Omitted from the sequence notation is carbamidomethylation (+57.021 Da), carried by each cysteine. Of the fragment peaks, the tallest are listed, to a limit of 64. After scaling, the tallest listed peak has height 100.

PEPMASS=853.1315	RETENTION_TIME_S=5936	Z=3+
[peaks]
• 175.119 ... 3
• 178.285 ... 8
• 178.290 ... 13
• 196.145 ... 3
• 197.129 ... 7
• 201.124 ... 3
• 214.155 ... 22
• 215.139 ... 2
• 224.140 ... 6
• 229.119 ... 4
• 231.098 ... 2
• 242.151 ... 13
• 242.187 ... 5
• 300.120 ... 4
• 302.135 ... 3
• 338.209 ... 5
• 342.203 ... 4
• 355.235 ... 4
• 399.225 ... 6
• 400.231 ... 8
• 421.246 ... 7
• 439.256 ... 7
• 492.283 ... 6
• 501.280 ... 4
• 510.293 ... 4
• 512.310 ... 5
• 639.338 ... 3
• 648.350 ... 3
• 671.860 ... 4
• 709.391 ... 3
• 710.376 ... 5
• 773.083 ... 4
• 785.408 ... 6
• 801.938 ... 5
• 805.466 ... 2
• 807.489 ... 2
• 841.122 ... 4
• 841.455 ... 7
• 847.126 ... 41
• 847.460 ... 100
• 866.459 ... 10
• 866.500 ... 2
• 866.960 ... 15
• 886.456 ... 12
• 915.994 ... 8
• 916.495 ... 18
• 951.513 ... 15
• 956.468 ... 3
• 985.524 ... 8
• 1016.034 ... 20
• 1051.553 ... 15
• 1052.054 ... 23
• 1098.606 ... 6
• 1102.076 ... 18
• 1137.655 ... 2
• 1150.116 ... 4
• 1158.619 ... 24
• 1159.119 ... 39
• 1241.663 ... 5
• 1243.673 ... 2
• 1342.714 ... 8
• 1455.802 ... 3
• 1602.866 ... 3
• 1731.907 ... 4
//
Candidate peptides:
  QILTAEAVEFLTE[Methyl]LVTHFTPQR (fairly confident)
Modifications: methylation on E13; Chemical formula: C117H185N29O35; Intensity explained: 82%; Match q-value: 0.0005; Precursor neutral mass: 2556.373 Da
Annotated peaks: 175.12 (y1), 197.13 (internal LT-H2O), 201.12 (internal VT), 214.16 (a2), 215.14 (internal LT), 224.14 (b2-H2O), 229.12 (internal VE), 242.15 (b2), 302.14 (internal TAE), 338.21 (b3-NH3), 355.24 (b3), 400.23 (y3), 439.26 (b4-NH3), 501.28 (y4), 510.29 (b5-NH3), 639.34 (b6-NH3), 648.35 (y5), 671.86 (y11 2+), 709.39 (b7-H2O), 710.38 (b7-NH3), 785.41 (y6), 801.94 (y13 2+), 847.13 (p-H2O 3+), 847.46 (p-NH3 3+), 866.46 (y14 2+), 866.96 (y14 2+ iso1), 886.46 (y7), 915.99 (y15 2+), 951.51 (y16 2+), 985.52 (y8), 1016.03 (y17 2+), 1051.55 (y18 2+), 1052.05 (y18 2+ iso1), 1098.61 (y9), 1102.08 (y19 2+), 1158.62 (y20 2+), 1159.12 (y20 2+ iso1), 1241.66 (y10), 1342.71 (y11), 1455.80 (y12), 1602.87 (y13), 1731.91 (y14)

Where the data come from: In terms of species, the sample is from Escherichia coli. The study examines how the 30S ribosomal subunit is recruited to mRNAs by ribosomal protein bS1 and RNA polymerase, combining cryo-EM, single-molecule fluorescence and whole-cell cross-linking mass spectrometry. These runs are peptide size-exclusion fractions of one cross-linked E. coli sample enriched by RNA polymerase (RpoB) pull-down, each injected once or twice. Sample conditions: fraction: peptide SEC fraction 6. enzyme=trypsin. Data were collected with HCD fragmentation on Orbitrap Fusion Lumos.